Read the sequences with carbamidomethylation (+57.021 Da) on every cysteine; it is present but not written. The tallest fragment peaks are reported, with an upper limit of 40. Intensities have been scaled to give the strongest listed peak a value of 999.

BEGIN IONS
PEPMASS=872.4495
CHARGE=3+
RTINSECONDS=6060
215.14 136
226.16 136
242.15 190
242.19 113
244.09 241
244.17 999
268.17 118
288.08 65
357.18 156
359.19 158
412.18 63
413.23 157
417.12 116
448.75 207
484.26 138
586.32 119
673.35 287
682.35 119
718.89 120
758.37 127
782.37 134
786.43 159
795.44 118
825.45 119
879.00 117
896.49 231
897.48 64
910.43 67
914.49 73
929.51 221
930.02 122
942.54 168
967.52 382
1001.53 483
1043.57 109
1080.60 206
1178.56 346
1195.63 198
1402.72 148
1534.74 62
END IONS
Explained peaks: 929.51 = y18^2; 1043.57 = y20^2 +DI; 288.08 = b3 +DGD; 417.12 = b4 +E
Peptide: DGDELDITGDLTLN[+0.9840]GVTKPVTLEAK
Est. probability: 0.40
Lower-ranked matches: none found

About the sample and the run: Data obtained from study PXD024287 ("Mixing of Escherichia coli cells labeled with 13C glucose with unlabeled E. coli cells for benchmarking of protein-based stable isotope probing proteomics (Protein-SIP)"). Source organism: Escherichia coli. Benchmark for protein-based stable isotope probing (Protein-SIP) algorithms. Escherichia coli was grown to near-complete labeling on M9 glucose in which 1% or 10% of the glucose was single-carbon (13C2) or fully labeled (13C1-6) 13C glucose, in triplicate cultures. Labeled cells were then mixed with unlabeled cells at fixed ratios (50% to 99% unlabeled) to test quantification of partial labeling. The sample: strain: K-12; material: cell pellet; medium: M9 minimal medium with glucose. The enzyme used for digestion was trypsin. The mass spectrometer used was Q Exactive Plus, with HCD as the fragmentation method.